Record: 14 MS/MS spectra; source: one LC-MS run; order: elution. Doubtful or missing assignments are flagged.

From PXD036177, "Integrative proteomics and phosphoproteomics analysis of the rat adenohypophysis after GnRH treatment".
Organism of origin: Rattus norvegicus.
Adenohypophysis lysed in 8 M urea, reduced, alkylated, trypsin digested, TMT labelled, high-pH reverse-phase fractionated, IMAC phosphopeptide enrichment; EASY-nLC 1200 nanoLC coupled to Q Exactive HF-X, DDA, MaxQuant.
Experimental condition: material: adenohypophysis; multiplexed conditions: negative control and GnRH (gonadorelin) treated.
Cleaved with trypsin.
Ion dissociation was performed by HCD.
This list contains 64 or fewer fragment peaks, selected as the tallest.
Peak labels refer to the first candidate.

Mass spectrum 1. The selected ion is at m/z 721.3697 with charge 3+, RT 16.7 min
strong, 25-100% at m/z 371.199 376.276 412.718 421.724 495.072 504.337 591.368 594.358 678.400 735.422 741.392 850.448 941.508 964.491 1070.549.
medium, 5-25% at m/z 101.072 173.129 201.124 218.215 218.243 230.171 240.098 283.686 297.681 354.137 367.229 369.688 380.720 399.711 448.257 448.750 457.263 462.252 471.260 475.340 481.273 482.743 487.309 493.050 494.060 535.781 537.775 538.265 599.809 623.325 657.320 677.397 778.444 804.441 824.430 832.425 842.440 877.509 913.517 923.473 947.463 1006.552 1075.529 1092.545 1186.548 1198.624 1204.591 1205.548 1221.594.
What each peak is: y1 at 376.276 | y2 at 504.337 | y3 at 591.368 | y4 at 678.400 | y5 at 735.422 | y6 at 850.448 | y7 at 964.491 | y7++ at 482.743 | y8 at 1092.545 | y9 at 1221.594 | b1 at 367.229 | b2 at 481.273 | b3 at 594.358 | b3++ at 297.681 | b4 at 741.392 | b4++ at 371.199 | b5 at 842.440 | b5++ at 421.724 | b6 at 941.508 | b6++ at 471.260 | b7 at 1070.549 | b7++ at 535.781 | b8 at 1198.624 | b8++ at 599.809 | y2-NH3 at 487.309 | y7-NH3 at 947.463 | y8-NH3 at 1075.529 | y8-H2O++ at 537.775 | y8-NH3++ at 538.265 | b4-CH4SO at 677.397 | b5-CH4SO at 778.444 | b5-H2O at 824.430 | b5-H2O++ at 412.718 | b6-CH4SO at 877.509 | b6-H2O++ at 462.252 | b7-CH4SO at 1006.552 | a6 at 913.517 | internal-TV-CO at 173.129 | internal-TV at 201.124 | Imm-Q at 101.072 | whole tag at 230.171
Best match: [TMT6plex]-HNLM[Oxidation]TVEQNN[Deamidated]GSSQK[TMT6plex], highly likely
Mods: a TMT 6/10/11-plex tag on the N-terminus, oxidation on M4, deamidation on N10 and a TMT 6/10/11-plex tag on K15; Formula: C83[13C]8H150N24[15N]2O32S; Intensity explained: 80%; Precursor neutral mass: 2161.087 Da; Order not shown by the fragments: none

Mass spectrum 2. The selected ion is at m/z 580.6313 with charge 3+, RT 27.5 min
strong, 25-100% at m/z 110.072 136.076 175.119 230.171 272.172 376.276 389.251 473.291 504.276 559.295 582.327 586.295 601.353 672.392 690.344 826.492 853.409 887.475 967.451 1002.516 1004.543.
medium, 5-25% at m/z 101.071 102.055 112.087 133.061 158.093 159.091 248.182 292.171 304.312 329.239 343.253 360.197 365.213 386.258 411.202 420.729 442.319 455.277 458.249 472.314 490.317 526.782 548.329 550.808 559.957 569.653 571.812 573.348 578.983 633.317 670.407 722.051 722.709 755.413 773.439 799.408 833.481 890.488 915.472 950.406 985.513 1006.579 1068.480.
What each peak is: y1 at 175.119 | y3 at 389.251 | y4 at 504.276 | y5 at 633.317 | y6 at 690.344 | y7 at 853.409 | y8 at 967.451 | y9 at 1068.480 | b1 at 329.239 | b2 at 386.258 | b3 at 473.291 | b4 at 601.353 | b5 at 672.392 | b6 at 773.439 | b7 at 887.475 | y1-NH3 at 158.093 | y8-NH3 at 950.406 | b3-H2O at 455.277 | b6-H2O at 755.413 | Imm-Q at 101.071 | Imm-E at 102.055 | Imm-R-NH3 at 112.087 | Imm-Y at 136.076 | whole tag at 230.171
Best match: [TMT6plex]-VGSQATNYGEDLTR, almost certain
Mods: a TMT 6/10/11-plex tag on the N-terminus; Formula: C70[13C]4H119N20[15N]O27; Intensity explained: 51%; Precursor neutral mass: 1738.872 Da; Cleavage: one end was not made by the enzyme; Order not shown by the fragments: L12-T13

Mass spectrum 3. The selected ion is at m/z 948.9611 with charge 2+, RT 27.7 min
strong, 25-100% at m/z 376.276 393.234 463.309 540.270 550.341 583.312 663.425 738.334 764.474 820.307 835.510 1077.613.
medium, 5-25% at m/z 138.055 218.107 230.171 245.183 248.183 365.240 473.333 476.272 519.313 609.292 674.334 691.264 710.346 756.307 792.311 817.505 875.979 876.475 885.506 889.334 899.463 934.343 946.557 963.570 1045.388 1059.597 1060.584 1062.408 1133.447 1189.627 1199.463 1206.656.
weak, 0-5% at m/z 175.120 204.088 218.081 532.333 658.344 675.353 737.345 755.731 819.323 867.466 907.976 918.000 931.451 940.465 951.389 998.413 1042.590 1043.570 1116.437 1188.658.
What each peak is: y1 at 376.276 | y2 at 463.309 | y3 at 550.341 | y4 at 663.425 | y5 at 764.474 | y6 at 835.510 | y7 at 963.570 | y8 at 1077.613 | y9 at 1206.656 | b1 at 393.234 | b2 at 540.270 | b3 at 691.264 | b4 at 820.307 | b5 at 934.343 | b6 at 1062.408 | b7 at 1133.447 | y3-H2O at 532.333 | y6-H2O at 817.505 | y8-H2O at 1059.597 | y8-NH3 at 1060.584 | y9-NH3 at 1189.627 | b2-CH4SO at 476.272 | b4-CH4SO at 756.307 | b6-CH4SO at 998.413 | b6-NH3 at 1045.388 | a1 at 365.240 | a4 at 792.311 | whole tag at 230.171
Best match: [TMT6plex]-YM[Oxidation]C[Trioxidation]ENQATISSK[TMT6plex], highly likely
Mods: a TMT 6/10/11-plex tag on the N-terminus, oxidation on M2, trioxidation on C3 and a TMT 6/10/11-plex tag on K12; Formula: C72[13C]8H131N17[15N]2O29S2; Intensity explained: 66%; Precursor neutral mass: 1895.908 Da; Order not shown by the fragments: none

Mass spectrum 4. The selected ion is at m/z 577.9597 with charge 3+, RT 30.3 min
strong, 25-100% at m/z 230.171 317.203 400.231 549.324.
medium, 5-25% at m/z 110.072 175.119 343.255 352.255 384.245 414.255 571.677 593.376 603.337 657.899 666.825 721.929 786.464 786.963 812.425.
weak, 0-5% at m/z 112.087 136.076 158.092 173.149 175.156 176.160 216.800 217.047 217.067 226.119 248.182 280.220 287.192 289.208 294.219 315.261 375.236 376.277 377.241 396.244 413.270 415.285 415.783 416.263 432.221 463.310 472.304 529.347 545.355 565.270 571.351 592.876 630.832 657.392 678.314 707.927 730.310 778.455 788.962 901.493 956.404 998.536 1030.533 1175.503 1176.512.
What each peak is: no assignments
Best match: no reliable match
Precursor neutral mass: 1730.857 Da

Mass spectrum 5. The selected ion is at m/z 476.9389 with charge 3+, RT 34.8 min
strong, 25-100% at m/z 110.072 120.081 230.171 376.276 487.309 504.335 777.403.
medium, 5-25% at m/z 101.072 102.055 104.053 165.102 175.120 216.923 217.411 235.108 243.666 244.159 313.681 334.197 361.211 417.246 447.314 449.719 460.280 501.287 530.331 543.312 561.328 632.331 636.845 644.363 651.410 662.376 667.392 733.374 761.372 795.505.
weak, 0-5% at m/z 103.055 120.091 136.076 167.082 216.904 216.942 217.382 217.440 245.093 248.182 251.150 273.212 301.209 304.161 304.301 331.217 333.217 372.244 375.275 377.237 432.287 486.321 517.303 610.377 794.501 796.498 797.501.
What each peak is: y1 at 376.276 | y2 at 504.335 | y3 at 651.410 | b1 at 361.211 | b2 at 460.280 | b3 at 561.328 | b4 at 662.376 | b5 at 777.403 | y2-NH3 at 487.309 | y2-NH3++ at 244.159 | b3-H2O at 543.312 | b4-H2O at 644.363 | a1 at 333.217 | a2 at 432.287 | Imm-Q at 101.072 | Imm-M at 104.053 | Imm-F at 120.081 | whole tag at 230.171
Best match: [TMT6plex]-MVTTDFQK[TMT6plex] as its M+1 isotope, almost certain
Mods: a TMT 6/10/11-plex tag on the N-terminus and a TMT 6/10/11-plex tag on K8; Formula: C58[13C]8H108N12[15N]2O18S; Intensity explained: 58%; Precursor neutral mass: 1427.795 Da (M+1 peak); Order not shown by the fragments: none

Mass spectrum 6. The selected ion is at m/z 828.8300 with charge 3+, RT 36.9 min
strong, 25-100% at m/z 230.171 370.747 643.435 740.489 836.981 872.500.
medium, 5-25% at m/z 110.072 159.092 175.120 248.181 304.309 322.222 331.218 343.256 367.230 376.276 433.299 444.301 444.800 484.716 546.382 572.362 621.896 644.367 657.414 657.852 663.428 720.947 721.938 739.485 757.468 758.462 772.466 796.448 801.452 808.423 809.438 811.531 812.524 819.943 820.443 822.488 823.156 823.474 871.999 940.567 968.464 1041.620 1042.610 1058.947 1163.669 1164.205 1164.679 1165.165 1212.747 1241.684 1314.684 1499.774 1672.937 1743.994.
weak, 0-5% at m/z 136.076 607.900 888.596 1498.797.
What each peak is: y1 at 376.276 | y2 at 433.299 | y3 at 546.382 | y4 at 643.435 | y4++ at 322.222 | y5 at 740.489 | y5++ at 370.747 | y6 at 811.531 | y7 at 940.567 | y8 at 1041.620 | y10 at 1241.684 | b1 at 331.218 | b2 at 444.301 | b4 at 888.596 | b4++ at 444.800 | b7++ at 572.362 | b8++ at 621.896 | b9++ at 657.414 | b10++ at 721.938 | b11++ at 772.466 | b12++ at 836.981 | b13 at 1743.994 | b13++ at 872.500 | precursor-H2O+++ at 822.488 | whole tag at 230.171
Best match: [TMT6plex]-TISK[TMT6plex]PSAVAETEAPPIGK[TMT6plex] as its M+1 isotope, almost certain
Mods: a TMT 6/10/11-plex tag on the N-terminus, a TMT 6/10/11-plex tag on K4 and a TMT 6/10/11-plex tag on K18; Formula: C103[13C]12H194N23[15N]3O33; Intensity explained: 67%; Precursor neutral mass: 2483.468 Da (M+1 peak); Order not shown by the fragments: S3-K4, P5-A7

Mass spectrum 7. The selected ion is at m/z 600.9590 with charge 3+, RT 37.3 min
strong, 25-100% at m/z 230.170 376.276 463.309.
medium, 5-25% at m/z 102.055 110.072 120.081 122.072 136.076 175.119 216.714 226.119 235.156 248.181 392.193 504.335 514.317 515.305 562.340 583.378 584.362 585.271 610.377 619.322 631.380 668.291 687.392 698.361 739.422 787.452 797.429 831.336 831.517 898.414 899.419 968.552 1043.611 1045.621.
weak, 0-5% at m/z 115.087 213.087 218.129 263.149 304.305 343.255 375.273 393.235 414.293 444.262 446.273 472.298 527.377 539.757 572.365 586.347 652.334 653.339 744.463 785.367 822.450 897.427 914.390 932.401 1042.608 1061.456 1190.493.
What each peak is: y1 at 376.276 | y2 at 463.309 | y3 at 610.377 | y4 at 739.422 | b1 at 393.235 | b3 at 668.291 | b5 at 932.401 | b6 at 1061.456 | b7 at 1190.493 | b5-H2O at 914.390 | Imm-E at 102.055 | Imm-F at 120.081 | Imm-Y at 136.076 | whole tag at 230.170
Best match: [TMT6plex]-YC[Carbamidomethyl]DYTEEFSK[TMT6plex] as its M+1 isotope, almost certain
Mods: a TMT 6/10/11-plex tag on the N-terminus, carbamidomethylation on C2 and a TMT 6/10/11-plex tag on K10; Formula: C75[13C]8H120N14[15N]2O26S; Intensity explained: 50%; Precursor neutral mass: 1799.855 Da (M+1 peak); Order not shown by the fragments: C2-D3, Y4-T5

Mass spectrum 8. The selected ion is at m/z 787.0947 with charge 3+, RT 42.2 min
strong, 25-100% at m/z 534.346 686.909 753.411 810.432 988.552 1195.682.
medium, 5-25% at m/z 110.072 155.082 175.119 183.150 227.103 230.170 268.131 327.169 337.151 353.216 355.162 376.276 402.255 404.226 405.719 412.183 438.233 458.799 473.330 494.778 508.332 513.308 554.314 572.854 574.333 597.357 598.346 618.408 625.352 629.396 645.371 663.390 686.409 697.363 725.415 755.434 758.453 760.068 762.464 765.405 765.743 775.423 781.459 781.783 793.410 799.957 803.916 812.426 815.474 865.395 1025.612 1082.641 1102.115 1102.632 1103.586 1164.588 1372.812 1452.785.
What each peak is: y1 at 175.119 | y4 at 404.226 | y6 at 574.333 | y7 at 645.371 | y8 at 758.453 | y9 at 815.474 | y11 at 1025.612 | y11++ at 513.308 | y12 at 1082.641 | y13 at 1195.682 | y13++ at 598.346 | y16 at 1452.785 | y17++ at 775.423 | b4 at 554.314 | b5 at 625.352 | b6 at 753.411 | b7 at 810.432 | b11 at 1164.588 | b7-NH3 at 793.410 | a5 at 597.357 | a6 at 725.415 | internal-PP[Oxidation]G at 268.131 | internal-PP[Oxidation]GS at 355.162 | internal-P[Oxidation]GPLG at 438.233 | whole tag at 230.170
Best match: [TMT6plex]-GPP[Oxidation]GAQGPP[Oxidation]GSP[Oxidation]GPLGIAGLTGAR, more likely than not
Precursor neutral mass: 2358.262 Da

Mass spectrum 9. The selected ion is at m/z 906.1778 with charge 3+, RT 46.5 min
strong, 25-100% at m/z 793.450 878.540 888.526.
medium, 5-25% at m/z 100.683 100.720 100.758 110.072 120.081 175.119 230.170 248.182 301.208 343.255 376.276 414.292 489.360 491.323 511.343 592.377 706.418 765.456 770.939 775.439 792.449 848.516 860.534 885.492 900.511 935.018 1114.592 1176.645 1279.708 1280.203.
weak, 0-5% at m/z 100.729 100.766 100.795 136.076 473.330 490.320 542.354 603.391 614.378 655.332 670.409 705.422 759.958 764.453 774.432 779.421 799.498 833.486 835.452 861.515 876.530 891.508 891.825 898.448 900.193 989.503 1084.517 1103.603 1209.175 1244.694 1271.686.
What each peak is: y1 at 376.276 | y2 at 489.360 | y5 at 848.516 | y6++ at 603.391 | y9++ at 770.939 | y10++ at 835.452 | b1 at 301.208 | b2 at 414.292 | b3 at 542.354 | b4 at 670.409 | b5 at 833.486 | b8 at 1176.645 | b12++ at 935.018 | b15++ at 1114.592 | precursor-NH3+++ at 900.511 | Imm-F at 120.081 | Imm-Y at 136.076 | whole tag at 230.170
Best match: [TMT6plex]-ALQQYTLEPSEK[TMT6plex]PFDLK[TMT6plex] plus a sodium ion in place of a proton (+21.982 Da), site not determined, highly likely
Precursor neutral mass: 2715.512 Da

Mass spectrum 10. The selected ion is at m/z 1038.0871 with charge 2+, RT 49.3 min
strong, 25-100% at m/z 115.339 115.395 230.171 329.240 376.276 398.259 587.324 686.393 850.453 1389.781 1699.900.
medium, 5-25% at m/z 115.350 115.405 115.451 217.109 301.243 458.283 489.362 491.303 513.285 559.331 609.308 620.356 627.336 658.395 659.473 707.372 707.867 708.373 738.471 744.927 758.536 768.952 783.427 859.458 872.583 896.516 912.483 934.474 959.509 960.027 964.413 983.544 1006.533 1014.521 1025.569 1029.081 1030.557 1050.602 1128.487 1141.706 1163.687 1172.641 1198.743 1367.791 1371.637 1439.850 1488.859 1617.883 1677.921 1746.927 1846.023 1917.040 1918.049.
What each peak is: y1 at 376.276 | y2 at 491.303 | y7 at 1050.602 | y8 at 1163.687 | y10 at 1389.781 | y11 at 1488.859 | y11++ at 744.927 | y12 at 1617.883 | y13 at 1746.927 | b1 at 329.240 | b2 at 458.283 | b3 at 587.324 | b4 at 686.393 | b6 at 912.483 | b7 at 1025.569 | b13 at 1699.900 | a1 at 301.243 | a3 at 559.331 | a4 at 658.395 | precursor-H2O++ at 1029.081 | whole tag at 230.171
Best match: [TMT6plex]-VEEVPELPLVVEDK[TMT6plex] with a sodium ion in place of a proton (+21.982 Da); the site is not settled, highly likely
Precursor neutral mass: 2074.160 Da

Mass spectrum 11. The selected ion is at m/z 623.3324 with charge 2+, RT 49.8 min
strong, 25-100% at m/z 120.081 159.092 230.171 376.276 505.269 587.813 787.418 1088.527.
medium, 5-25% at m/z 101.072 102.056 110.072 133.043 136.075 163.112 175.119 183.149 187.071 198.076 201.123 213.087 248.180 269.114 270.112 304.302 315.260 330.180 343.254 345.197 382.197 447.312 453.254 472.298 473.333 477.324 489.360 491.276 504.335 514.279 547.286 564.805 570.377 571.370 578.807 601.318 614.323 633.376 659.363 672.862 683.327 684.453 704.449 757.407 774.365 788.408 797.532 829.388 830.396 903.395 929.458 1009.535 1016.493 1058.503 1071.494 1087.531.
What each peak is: no assignments
Best match: none found
Precursor neutral mass: 1244.650 Da

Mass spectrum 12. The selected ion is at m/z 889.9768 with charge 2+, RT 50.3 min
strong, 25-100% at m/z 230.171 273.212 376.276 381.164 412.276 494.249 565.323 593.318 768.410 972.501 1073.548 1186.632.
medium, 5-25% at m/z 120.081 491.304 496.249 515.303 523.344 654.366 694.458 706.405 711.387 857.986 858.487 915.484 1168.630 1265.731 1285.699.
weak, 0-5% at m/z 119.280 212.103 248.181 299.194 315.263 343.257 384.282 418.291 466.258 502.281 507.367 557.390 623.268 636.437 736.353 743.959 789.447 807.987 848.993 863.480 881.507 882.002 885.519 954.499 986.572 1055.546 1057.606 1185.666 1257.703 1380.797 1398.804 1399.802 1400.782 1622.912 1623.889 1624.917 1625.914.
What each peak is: y1 at 376.276 | y2 at 491.304 | y3 at 654.366 | y4 at 711.387 | y5 at 768.410 | y6 at 915.484 | y7 at 972.501 | y8 at 1073.548 | y9 at 1186.632 | y10 at 1285.699 | b1 at 381.164 | b2 at 494.249 | b3 at 593.318 | b4 at 706.405 | y8-H2O at 1055.546 | y9-H2O at 1168.630 | a2 at 466.258 | a3 at 565.323 | Imm-F at 120.081 | whole tag at 230.171
Best match: [TMT6plex]-C[Trioxidation]LVLTGFGGYDK[TMT6plex], highly likely
Mods: a TMT 6/10/11-plex tag on the N-terminus, trioxidation on C1 and a TMT 6/10/11-plex tag on K12; Formula: C74[13C]8H129N15[15N]2O24S; Intensity explained: 67%; Precursor neutral mass: 1777.939 Da; Order not shown by the fragments: none

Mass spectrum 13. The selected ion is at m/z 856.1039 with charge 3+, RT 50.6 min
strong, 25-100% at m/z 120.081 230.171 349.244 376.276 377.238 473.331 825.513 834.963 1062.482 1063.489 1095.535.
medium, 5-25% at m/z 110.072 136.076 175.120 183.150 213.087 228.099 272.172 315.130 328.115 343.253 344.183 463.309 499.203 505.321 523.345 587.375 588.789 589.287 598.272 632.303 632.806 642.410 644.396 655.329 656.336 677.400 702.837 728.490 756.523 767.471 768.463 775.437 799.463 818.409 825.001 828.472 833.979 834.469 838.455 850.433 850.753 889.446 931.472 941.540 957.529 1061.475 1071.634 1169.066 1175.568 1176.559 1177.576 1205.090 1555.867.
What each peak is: y1 at 376.276 | y2 at 463.309 | y12++ at 818.409 | y18++ at 1095.535 | b1 at 377.238 | b3 at 587.375 | b4 at 644.396 | b7 at 931.472 | a1 at 349.244 | precursor-NH3+++ at 850.433 | Imm-F at 120.081 | whole tag at 230.171
Best match: [TMT6plex]-FPLGGDDEVMSSTLQQFSK[TMT6plex] with a sodium ion in place of a proton (+21.982 Da); the site is not settled, about even
Precursor neutral mass: 2565.290 Da

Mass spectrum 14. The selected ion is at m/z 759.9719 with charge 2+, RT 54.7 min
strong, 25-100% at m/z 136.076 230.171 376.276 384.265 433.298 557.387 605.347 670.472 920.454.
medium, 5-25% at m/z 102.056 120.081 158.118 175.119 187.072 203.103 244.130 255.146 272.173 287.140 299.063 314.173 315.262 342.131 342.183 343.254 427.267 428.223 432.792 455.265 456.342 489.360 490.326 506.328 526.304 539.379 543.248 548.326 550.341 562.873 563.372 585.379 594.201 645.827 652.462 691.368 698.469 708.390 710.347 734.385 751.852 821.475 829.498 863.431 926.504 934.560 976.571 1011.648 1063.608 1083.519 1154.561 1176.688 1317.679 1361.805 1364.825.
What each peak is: y1 at 376.276 | y2 at 490.326 | y3 at 708.390 | y4 at 821.475 | y5 at 934.560 | y6 at 1063.608 | y7 at 1176.688 | b1 at 343.254 | b2 at 456.342 | b3 at 585.379 | b4 at 698.469 | y3-NH3 at 691.368 | a1 at 315.262 | a3 at 557.387 | a4 at 670.472 | Imm-E at 102.056 | whole tag at 230.171
Best match: [TMT6plex]-LLELLW[Dioxidation]NK[TMT6plex], highly likely
Mods: a TMT 6/10/11-plex tag on the N-terminus, dioxidation on W6 and a TMT 6/10/11-plex tag on K8; Formula: C66[13C]8H121N13[15N]2O18; Intensity explained: 34%; Precursor neutral mass: 1517.929 Da; Order not shown by the fragments: none